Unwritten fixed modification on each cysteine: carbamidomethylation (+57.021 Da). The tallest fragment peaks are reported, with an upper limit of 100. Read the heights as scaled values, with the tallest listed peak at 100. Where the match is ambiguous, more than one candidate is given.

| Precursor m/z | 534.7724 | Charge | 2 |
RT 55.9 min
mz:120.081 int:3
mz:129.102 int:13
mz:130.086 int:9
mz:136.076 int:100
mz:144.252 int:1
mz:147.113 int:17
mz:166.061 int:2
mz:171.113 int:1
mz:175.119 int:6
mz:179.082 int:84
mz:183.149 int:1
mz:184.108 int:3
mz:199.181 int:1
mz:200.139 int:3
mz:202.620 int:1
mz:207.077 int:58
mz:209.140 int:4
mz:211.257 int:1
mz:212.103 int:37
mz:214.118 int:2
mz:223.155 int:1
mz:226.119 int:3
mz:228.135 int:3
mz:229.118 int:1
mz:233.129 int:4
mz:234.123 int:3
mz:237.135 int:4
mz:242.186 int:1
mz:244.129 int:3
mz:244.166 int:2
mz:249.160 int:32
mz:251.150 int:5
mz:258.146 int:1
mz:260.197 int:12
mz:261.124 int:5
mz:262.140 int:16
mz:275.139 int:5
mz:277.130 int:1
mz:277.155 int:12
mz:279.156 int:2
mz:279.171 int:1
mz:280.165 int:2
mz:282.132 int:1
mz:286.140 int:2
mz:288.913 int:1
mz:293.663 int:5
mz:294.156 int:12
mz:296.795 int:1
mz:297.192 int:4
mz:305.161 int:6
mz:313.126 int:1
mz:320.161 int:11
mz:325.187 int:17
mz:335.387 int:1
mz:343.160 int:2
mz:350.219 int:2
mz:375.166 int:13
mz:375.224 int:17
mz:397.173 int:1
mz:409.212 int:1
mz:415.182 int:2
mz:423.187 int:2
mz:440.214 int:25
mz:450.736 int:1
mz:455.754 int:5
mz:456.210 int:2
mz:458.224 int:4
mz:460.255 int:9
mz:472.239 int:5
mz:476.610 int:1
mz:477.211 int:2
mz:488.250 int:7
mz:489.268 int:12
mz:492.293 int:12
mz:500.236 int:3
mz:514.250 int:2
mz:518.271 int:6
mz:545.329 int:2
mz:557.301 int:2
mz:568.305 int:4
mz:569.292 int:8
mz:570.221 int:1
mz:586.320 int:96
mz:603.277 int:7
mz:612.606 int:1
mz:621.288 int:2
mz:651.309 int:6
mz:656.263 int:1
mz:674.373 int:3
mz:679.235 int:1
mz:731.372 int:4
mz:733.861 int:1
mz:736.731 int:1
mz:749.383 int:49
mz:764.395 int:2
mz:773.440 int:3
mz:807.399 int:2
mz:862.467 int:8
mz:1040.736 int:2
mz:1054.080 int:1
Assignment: [Carbamyl]-YLYPNIDK
Probability correct: 0.99
Molecular formula: C50H73N11O15; Protein: Signal transducer and activator of transcription 1-alpha/beta (STAT1, P42224); Residues: 666-673; Organism: Homo sapiens; Neutral mass: 1067.530 Da
Fragment assignments:
147.113  y1
262.140  y2
375.224  y3
489.268  y4
586.320  y5
293.663  y5(2+)
749.383  y6
862.467  y7
207.077  b1
320.161  b2
807.399  b6
129.102  y1-H2O
130.086  y1-NH3
244.129  y2-H2O
472.239  y4-NH3
568.305  y5-H2O
569.292  y5-NH3
731.372  y6-H2O
179.082  a1
184.108  int. PN-CO
200.139  int. NI-CO
212.103  int. PN
228.135  int. NI
229.118  int. ID
233.129  int. YP-CO
249.160  int. LY-CO
261.124  int. YP
277.155  int. LY
325.187  int. PNI
343.160  int. NID
375.166  int. YPN
440.214  int. PNID
488.250  int. LYPN
136.076  immonium Y

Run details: The sample comes from Homo sapiens. Experimental condition: clinical group: histologically normal; time: adult; material: CD4+ T cells; extract: basic reversed-phase peptide fractionation; method: basic reversed-phase fractionation, LTQ Orbitrap Elite; fraction: 05. Cleaved with trypsin. Dissociation method: HCD.